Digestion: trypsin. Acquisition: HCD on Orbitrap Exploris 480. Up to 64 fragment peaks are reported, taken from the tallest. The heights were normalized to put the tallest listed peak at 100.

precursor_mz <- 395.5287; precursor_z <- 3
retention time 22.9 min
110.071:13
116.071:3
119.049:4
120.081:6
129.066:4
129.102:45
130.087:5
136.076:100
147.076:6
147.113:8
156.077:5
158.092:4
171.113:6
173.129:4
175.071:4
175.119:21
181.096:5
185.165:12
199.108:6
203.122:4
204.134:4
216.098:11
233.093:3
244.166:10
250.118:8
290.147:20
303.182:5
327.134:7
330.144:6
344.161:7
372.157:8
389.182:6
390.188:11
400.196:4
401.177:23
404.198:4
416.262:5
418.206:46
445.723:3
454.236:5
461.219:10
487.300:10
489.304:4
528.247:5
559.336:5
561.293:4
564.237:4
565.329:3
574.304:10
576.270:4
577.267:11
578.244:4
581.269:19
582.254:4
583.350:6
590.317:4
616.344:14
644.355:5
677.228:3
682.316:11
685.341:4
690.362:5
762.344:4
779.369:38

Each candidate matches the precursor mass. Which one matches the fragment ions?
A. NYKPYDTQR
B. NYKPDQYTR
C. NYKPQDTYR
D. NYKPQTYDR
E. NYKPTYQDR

Answer: E (NYKPTYQDR).

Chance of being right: 99%
Fragment matches: {"175.119": "y1 +R", "290.147": "y2 +D", "418.206": "y3 +Q", "581.269": "y4 +Y", "682.316": "y5 +T", "779.369": "y6 +P", "390.188": "y6^2", "454.236": "y7^2 +K", "158.092": "y1-NH3", "400.196": "y3-H2O", "401.177": "y3-NH3", "564.237": "y4-NH3", "762.344": "y6-NH3", "445.723": "y7-NH3^2", "389.182": "b3-NH3", "250.118": "a2", "171.113": "int. PT-CO", "181.096": "int. PT-H2O", "199.108": "int. PT", "136.076": "immonium Y"}